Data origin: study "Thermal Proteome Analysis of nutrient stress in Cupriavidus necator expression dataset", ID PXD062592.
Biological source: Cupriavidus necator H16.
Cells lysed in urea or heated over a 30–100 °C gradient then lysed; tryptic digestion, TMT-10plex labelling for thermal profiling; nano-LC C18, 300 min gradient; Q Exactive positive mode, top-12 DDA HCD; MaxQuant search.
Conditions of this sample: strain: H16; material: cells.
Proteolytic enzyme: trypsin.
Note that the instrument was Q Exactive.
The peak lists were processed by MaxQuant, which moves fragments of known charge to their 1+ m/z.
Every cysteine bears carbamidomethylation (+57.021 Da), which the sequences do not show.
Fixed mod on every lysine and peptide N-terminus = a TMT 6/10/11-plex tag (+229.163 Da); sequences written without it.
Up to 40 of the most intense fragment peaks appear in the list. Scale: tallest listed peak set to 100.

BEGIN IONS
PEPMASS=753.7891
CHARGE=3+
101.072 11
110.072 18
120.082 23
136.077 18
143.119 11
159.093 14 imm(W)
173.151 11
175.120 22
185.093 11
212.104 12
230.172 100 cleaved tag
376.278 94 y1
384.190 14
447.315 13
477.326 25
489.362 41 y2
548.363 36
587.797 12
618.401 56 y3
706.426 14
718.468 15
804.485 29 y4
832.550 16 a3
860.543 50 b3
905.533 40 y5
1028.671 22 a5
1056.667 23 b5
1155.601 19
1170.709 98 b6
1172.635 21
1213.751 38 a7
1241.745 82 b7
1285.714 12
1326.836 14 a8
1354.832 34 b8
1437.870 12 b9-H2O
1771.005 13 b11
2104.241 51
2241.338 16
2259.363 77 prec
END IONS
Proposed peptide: SWKPVNAITWEIK
Estimated confidence: 99%
Chemical formula: C99[13C]12H174N21[15N]3O25; Theoretical neutral mass: 2258.3396 Da; Specificity: one end was not made by the enzyme; Order not shown by the fragments: S1-K3, P4-V5